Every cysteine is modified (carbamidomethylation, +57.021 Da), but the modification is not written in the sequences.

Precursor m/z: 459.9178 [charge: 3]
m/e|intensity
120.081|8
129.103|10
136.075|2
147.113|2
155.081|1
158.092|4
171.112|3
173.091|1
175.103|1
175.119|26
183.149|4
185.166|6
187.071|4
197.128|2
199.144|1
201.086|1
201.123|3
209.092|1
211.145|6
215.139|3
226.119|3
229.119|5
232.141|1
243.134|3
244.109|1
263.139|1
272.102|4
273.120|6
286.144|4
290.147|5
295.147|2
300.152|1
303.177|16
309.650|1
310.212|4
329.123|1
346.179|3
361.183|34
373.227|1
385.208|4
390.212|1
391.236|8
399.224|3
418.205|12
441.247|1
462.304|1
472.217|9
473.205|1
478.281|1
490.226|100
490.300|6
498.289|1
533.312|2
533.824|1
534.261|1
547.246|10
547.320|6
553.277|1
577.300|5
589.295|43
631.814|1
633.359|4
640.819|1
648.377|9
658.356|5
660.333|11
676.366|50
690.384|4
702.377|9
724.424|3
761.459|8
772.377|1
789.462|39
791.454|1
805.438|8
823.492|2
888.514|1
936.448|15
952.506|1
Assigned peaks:
* 175.12 = y1+ +R
* 290.15 = y2+ +D
* 361.18 = y3+ +A
* 490.23 = y4+ +E
* 589.30 = y5+ +V
* 295.15 = y5++
* 702.38 = y6+ +L
* 391.24 = b3+ +KYV
* 490.30 = b4+ +V
* 547.32 = b5+ +G
* 676.37 = b6+ +E
* 888.51 = b8+ +LV
* 158.09 = y1-NH3+
* 273.12 = y2-NH3+
* 472.22 = y4-H2O+
* 473.21 = y4-NH3+
* 286.14 = y5-H2O++
* 373.23 = b3-H2O+
* 658.36 = b6-H2O+
* 462.30 = a4+
* 173.09 = internal EA-CO
* 187.07 = internal GE
* 199.14 = internal VV
* 201.09 = internal EA
* 201.12 = internal VE-CO
* 215.14 = internal EL-CO
* 229.12 = internal VE
* 243.13 = internal EL
* 263.14 = internal YV
* 385.21 = internal VVGE
* 399.22 = internal VGEL
* 136.08 = Imm-Y
Proposed sequence: KYVVGELVEADR [almost certain]
Modifications: none
Formula: C61H100N16O20
Calculated mass: 1376.7300 Da
Precursor mass error: +1.2 ppm
Intensity explained: 61%
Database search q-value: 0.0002
Observed mass: 1376.732 Da

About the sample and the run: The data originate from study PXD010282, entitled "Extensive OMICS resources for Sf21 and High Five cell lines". Species in the dataset: Spodoptera frugiperda and Trichoplusia ni. Recorded for this sample: strain: High Five; material: cells; extract: tryptic peptides, high pH reversed-phase prefractionated; method: MaxQuant Andromeda peak list, HCD FTMS. The protease here was trypsin. Fragment peaks have been charge-reduced to 1+ wherever their charge could be determined.